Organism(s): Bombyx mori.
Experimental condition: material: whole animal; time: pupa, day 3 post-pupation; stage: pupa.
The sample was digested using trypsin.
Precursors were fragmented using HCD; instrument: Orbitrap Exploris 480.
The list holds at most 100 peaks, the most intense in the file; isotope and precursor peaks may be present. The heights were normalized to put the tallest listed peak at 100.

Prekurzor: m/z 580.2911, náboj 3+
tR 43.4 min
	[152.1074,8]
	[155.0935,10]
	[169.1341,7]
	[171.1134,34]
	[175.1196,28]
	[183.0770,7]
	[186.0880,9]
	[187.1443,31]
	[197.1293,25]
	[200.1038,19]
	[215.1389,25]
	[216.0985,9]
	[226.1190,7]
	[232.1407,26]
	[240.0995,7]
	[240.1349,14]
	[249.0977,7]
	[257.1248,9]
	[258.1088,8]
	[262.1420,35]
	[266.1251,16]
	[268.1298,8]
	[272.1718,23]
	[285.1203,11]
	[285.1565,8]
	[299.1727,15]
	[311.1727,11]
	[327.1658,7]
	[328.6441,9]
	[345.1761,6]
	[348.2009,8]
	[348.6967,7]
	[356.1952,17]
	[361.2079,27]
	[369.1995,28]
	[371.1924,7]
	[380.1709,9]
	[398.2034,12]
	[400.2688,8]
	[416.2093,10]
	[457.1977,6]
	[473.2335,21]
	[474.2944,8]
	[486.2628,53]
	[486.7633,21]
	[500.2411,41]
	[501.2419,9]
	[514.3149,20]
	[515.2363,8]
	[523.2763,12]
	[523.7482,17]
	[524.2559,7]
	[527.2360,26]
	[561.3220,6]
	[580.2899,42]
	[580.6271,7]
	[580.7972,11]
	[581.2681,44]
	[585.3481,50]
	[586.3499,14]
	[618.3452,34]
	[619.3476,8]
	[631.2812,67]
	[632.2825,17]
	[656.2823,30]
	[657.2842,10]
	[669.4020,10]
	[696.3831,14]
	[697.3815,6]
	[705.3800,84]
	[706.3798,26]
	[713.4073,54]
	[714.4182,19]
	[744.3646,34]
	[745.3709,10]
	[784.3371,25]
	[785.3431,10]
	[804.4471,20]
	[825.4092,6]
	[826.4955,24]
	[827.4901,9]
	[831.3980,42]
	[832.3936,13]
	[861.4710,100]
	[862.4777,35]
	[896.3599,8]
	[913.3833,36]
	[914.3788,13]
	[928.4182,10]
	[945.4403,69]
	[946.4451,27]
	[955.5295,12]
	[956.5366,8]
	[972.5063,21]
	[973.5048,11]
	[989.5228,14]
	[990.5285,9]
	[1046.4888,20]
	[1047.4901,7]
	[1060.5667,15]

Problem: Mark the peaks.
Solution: 175.1196 y1, 272.1718 y2, 400.2688 y3, 514.3149 y4, 585.3481 y5, 713.4073 y6, 826.4955 y7, 955.5295 y8, 266.1251 b2, 380.1709 b3, 527.2360 b4, 656.2823 b5, 328.6441 b5 2+, 784.3371 b6, 913.3833 b7, 457.1977 b7 2+, 696.3831 y6-NH3, 348.6967 y6-NH3 2+, 249.0977 b2-NH3, 896.3599 b7-NH3, 580.2899 precursor 3+, 371.1924 internal QEL, 580.6271 precursor 3+ isotope, 586.3499 y5 isotope, 657.2842 b5 isotope, 697.3815 y6-NH3 isotope, 785.3431 b6 isotope, 914.3788 b7 isotope, 956.5366 y8 isotope

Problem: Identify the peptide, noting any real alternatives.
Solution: HQNFEQELQANKPR
Probability correct: 99%
Apparently also in the isolation window: VAQGVSGSIVDK, charge 2, m/z 580.32; its peaks: 171.1134 b2, 262.1420 y2, 299.1727 b3, 356.1952 b4, 361.2079 y3, 474.2944 y4, 561.3220 y5, 618.3452 y6, 705.3800 y7, 804.4471 y8, 861.4710 y9, 989.5228 y10, 1060.5667 y11